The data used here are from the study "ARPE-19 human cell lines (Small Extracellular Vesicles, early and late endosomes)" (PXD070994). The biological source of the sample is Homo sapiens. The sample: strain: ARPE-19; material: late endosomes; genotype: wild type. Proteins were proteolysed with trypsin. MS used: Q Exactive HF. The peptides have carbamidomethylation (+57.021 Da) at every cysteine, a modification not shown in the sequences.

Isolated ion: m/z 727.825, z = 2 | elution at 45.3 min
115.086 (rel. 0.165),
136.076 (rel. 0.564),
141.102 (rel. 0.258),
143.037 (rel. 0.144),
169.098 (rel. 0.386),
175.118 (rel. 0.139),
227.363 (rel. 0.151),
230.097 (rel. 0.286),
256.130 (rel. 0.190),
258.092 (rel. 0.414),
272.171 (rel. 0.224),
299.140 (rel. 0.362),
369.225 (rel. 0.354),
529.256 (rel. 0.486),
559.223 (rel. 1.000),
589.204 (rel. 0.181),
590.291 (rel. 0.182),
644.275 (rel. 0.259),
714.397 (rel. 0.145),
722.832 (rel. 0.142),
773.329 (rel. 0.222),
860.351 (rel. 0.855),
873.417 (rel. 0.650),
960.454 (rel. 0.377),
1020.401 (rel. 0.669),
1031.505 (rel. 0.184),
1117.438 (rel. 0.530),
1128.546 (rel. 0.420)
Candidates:
1. [Gln->pyro-Glu]-QLLPCSEDCPPR (99%)
Share of listed intensity explained: 55%
Protein: Inactive tyrosine-protein kinase transmembrane receptor ROR1 (ROR1, Q01973)
Position in protein: 709-720
Residues the ladder does not order: Q1-L3
Peak identities: y1 (175.118), int(PC-CO) (230.097), int(PC) (258.092), y2 (272.171), y3 (369.225), y4 (529.256), y9++ (559.223), y5 (644.275), y6 (773.329), y7 (860.351), y8 (1020.401), y9 (1117.438)